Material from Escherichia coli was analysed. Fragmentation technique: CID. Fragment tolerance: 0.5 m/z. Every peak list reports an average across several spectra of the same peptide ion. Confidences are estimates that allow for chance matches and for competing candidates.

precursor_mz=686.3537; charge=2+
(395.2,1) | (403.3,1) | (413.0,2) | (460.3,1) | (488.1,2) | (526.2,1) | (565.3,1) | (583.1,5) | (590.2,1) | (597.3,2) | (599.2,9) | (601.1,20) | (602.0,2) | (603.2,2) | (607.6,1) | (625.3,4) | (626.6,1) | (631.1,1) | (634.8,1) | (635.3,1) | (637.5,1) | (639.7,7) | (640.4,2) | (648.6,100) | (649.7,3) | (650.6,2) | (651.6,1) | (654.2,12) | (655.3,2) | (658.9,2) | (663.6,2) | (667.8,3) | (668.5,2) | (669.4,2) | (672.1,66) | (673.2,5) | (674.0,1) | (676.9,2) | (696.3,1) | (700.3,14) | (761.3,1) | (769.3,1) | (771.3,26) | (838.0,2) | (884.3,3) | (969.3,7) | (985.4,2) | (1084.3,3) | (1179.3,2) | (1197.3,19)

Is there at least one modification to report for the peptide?
No modification to report.

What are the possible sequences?
EGEATLAPSLDLVG
Match probability: 99%

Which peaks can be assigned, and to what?
700.3 y7; 771.3 y8; 884.3 y9; 601.1 b6; 672.1 b7; 969.3 b10; 1084.3 b11; 1197.3 b12; 583.1 b6-H2O; 654.2 b7-H2O; 1179.3 b12-H2O; 602.0 b6 iso1; 655.3 b7-H2O iso1; 673.2 b7 iso1

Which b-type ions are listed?
b6, b7, b10, b11 and b12.

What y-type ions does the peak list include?
y7, y8 and y9.